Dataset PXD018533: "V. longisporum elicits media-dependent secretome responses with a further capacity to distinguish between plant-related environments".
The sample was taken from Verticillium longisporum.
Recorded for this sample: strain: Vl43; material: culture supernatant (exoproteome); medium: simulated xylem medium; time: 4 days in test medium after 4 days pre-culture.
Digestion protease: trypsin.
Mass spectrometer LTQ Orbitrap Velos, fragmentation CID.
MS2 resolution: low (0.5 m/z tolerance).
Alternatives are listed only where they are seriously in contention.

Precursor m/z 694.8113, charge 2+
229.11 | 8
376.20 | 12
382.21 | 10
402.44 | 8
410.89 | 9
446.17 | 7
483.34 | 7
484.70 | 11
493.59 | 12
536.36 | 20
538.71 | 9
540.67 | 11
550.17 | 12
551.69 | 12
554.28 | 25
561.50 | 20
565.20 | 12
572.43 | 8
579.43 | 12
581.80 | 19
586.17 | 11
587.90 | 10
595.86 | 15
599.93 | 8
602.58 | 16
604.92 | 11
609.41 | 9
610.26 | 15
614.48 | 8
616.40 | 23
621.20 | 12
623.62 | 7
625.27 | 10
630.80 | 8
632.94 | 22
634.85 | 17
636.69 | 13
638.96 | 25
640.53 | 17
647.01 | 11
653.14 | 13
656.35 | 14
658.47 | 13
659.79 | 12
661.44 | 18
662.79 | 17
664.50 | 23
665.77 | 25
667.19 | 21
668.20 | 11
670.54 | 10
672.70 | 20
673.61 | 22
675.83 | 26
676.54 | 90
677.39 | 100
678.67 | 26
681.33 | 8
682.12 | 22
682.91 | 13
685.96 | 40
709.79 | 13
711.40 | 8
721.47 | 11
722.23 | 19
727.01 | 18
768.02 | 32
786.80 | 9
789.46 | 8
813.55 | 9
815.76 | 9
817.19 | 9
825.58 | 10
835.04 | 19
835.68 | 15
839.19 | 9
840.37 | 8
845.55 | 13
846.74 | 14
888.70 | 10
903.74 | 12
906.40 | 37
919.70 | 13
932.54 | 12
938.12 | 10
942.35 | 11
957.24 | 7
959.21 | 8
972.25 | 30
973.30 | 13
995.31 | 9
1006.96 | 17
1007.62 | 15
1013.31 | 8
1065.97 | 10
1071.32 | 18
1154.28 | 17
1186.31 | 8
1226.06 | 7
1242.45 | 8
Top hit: NNFC[Propionamide]ATIATFES
Confidence: probable, 90%
Formula: C60H89N15O21S
Explained intensity: 17%
Bond coverage: 8 of 11
Neutral mass: 1387.608 Da
Stretches of unproven order: F10-S12
Explained peaks:
ion	m/z
b(2)	229.11
b(3)	376.20
y(3)	382.21
y(4)	483.34
b(4)	550.17
y(5)	554.28
b(5)	621.20
y(6)	667.19
y(6)+i	668.20
p-H2O²⁺	685.96
b(6)	722.23
y(7)	768.02
b(7)-H2O	817.19
y(8)	839.19
b(8)	906.40
y(9)	1013.31